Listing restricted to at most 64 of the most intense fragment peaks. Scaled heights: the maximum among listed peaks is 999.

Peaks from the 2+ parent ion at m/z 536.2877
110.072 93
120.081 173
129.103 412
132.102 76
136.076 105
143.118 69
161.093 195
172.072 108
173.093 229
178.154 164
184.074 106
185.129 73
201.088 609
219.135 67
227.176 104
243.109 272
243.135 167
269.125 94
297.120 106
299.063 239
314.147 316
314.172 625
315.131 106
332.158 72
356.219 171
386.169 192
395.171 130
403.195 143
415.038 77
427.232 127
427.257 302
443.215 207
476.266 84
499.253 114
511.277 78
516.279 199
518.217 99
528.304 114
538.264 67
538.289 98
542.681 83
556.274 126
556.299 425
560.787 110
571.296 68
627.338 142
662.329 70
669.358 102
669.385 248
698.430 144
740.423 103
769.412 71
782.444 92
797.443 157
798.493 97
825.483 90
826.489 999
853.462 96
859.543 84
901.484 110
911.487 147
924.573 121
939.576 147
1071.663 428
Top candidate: AEILELAGNAA
Match confidence: 99%
Next best: none found
Mods: none; Theoretical neutral mass: 1070.5608 Da; Intensity explained: 44%; Backbone bonds with an ion: 8 of 10; Observed mass: 1070.561 Da
What each peak is: 161.093 [y2], 173.093 [a2], 201.088 [b2], 243.109 [internal AGN], 314.147 [y4-H2O], 314.172 [b3], 315.131 [y4-NH3], 332.158 [y4], 356.219 [internal EIL], 386.169 [y5-NH3], 403.195 [y5], 427.257 [b4], 499.253 [y6-NH3], 516.279 [y6], 528.304 [a5], 538.289 [b5-H2O], 556.299 [b5], 669.385 [b6], 740.423 [b7], 797.443 [b8], 911.487 [b9]

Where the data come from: Sample origin: Homo sapiens. Sample conditions: strain: HCT116; material: colon cancer cells. The spectra come from peptides that were not subjected to protease digestion. Source instrument: Orbitrap Fusion Lumos.